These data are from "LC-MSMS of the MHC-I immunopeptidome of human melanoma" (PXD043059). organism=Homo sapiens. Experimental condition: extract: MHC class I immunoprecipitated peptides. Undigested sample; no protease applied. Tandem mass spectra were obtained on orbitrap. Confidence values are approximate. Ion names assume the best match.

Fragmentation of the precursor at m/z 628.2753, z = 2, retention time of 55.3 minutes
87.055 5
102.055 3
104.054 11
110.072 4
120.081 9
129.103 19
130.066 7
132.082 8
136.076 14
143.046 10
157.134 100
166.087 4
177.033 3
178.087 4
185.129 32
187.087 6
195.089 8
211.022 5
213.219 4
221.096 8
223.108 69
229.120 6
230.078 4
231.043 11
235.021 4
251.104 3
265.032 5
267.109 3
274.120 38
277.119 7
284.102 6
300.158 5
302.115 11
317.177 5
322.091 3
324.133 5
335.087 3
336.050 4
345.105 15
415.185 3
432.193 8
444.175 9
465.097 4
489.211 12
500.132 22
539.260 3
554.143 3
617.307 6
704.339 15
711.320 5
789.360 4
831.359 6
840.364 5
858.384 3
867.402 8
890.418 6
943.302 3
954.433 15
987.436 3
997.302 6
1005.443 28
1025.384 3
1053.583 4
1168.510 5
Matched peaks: 223.108 a2, 1005.443 y8, 704.339 y6, 136.076 Imm-Y, 489.211 y4, 120.081 Imm-F, 432.193 y3, 277.119 y2-H2O, 617.307 y5, 890.418 y7, 324.133 int GHE, 1168.510 y9, 110.072 Imm-H, 166.087 y1, 987.436 y8-H2O, 102.055 Imm-E, 251.104 b2
Best match: SYDWSKGHEF, probability 0.99
Mods: none; Elemental formula: C58H74N14O18; Precursor mass error: +4.4 ppm; Protein's organism: Homo sapiens; Measured neutral mass: 1254.536 Da; Order taken from the database: H8-E9